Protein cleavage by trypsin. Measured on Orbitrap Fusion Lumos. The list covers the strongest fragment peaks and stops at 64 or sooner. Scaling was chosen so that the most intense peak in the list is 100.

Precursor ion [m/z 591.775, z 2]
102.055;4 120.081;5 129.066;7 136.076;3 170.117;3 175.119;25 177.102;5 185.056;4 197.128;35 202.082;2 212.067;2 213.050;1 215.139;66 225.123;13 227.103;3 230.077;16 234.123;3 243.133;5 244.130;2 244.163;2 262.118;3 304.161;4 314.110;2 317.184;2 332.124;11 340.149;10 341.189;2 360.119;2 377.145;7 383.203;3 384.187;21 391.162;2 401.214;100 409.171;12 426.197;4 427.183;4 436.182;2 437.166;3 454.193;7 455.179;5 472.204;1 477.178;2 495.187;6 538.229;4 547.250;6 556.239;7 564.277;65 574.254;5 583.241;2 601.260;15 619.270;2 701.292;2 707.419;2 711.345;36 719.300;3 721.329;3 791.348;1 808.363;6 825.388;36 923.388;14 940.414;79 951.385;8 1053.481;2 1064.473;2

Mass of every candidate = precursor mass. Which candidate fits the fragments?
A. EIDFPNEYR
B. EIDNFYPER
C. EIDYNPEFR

B fits best. Series b and y, matched ions: 5 for A, 10 for B and 5 for C.

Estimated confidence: 0.99
Explained peaks:
y1 175.12
y2 304.16
y3 401.21
y4 564.28
y5 711.35
y6 825.39
y7 940.41
b2 243.13
b4 472.20
b5 619.27
y3-H2O 383.20
y3-NH3 384.19
y4-NH3 547.25
y6-NH3 808.36
y7-NH3 923.39
b2-H2O 225.12
b3-H2O 340.15
b4-H2O 454.19
b4-NH3 455.18
b5-H2O 601.26
a1 102.06
a2 215.14
int(DN-CO) 202.08
int(PE) 227.10
int(DN) 230.08
int(NF-CO) 234.12
int(NF) 262.12
int(DNF) 377.15
F immonium 120.08
Y immonium 136.08